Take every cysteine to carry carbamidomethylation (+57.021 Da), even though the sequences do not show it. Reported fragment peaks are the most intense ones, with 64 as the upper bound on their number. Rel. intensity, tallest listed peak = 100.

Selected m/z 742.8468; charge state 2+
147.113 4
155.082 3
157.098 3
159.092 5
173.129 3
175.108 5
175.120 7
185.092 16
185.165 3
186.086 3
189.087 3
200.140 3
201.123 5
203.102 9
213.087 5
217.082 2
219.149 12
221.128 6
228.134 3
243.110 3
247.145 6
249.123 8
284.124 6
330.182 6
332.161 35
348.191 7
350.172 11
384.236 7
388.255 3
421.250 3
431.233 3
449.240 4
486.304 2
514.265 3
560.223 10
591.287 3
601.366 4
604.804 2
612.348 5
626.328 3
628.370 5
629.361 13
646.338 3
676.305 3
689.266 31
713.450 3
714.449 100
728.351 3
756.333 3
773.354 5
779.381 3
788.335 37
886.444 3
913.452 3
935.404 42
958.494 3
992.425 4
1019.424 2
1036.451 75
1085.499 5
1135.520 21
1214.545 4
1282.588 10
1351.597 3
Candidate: TTFVTFVEN[Ammonia-loss]GCAR
Confidence: 70%
Measured neutral mass: 1483.679 Da
Peak assignments: 173.13 -> int VT-28, 175.11 -> a2, 175.12 -> y1, 185.09 -> b2-18, 201.12 -> int VT, 203.10 -> b2, 219.15 -> int FV-28, 221.13 -> int TF-28, 247.15 -> int FV, 249.12 -> int TF, 330.18 -> int TFV-18, 332.16 -> b3-18, 348.19 -> int TFV, 350.17 -> b3, 431.23 -> b4-18, 449.24 -> b4, 560.22 -> y5, 689.27 -> y6, 788.34 -> y7, 935.40 -> y8, 1019.42 -> y9-17, 1036.45 -> y9, 1135.52 -> y10, 1282.59 -> y11

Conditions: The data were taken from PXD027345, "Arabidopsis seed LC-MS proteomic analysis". Species sampled: Arabidopsis thaliana. Freeze-dried seeds extracted in Tris/sucrose/KCl/MgCl2 buffer with cycloheximide and chloramphenicol; chloroform/methanol precipitation; tryptic digest; Oasis HLB SPE cleanup; nanoAcquity 2-D UPLC coupled to Q Exactive HF. Sample details: strain: Columbia-0; material: germinating seeds; genotype: wild type; extract: total protein, chloroform/methanol precipitation, tryptic digest. Enzyme: trypsin. Recorded with HCD fragmentation (instrument: Q Exactive HF).